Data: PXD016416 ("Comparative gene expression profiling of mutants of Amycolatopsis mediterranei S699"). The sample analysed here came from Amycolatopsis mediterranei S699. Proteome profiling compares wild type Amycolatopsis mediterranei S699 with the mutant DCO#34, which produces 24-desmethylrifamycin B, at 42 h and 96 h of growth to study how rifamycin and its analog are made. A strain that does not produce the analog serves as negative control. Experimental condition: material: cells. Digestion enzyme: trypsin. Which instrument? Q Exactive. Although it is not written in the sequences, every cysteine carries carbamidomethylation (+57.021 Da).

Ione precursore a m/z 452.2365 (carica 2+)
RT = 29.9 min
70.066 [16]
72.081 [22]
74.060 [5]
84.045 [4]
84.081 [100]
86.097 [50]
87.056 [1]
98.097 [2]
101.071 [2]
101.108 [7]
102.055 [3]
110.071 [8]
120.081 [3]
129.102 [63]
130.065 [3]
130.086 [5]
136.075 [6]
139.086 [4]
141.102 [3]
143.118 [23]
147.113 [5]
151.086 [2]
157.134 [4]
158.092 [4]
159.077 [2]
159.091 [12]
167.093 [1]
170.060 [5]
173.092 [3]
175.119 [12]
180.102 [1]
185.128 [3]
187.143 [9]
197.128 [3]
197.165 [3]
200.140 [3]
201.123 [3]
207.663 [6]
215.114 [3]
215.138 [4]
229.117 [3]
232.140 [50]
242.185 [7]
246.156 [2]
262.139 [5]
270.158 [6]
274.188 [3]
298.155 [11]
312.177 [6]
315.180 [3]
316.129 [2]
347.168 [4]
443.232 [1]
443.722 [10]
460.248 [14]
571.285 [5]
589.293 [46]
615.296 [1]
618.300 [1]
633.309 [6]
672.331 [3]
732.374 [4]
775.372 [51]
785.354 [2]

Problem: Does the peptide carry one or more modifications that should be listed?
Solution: Nope.

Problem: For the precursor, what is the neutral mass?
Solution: A neutral mass of 902.458 Da follows from (m/z − 1.00728) × 2.

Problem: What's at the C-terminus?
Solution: It is arginine (R).

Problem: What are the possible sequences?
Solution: KWELDGR [99%]

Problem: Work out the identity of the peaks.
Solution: 84.045 (Imm-E-H2O), 84.081 (Imm-K-NH3), 86.097 (Imm-L/I), 101.108 (a1), 102.055 (Imm-E), 158.092 (y1-NH3), 159.091 (Imm-W), 175.119 (y1), 201.123 (internal LD-CO), 215.114 (y2-NH3), 229.117 (internal LD), 232.140 (y2), 298.155 (b2-NH3), 315.180 (b2), 316.129 (internal WE), 347.168 (y3), 443.232 (prec-H2O(2+)), 443.722 (prec-NH3(2+)), 460.248 (y4), 571.285 (y5-H2O), 589.293 (y5), 672.331 (b5), 775.372 (y6)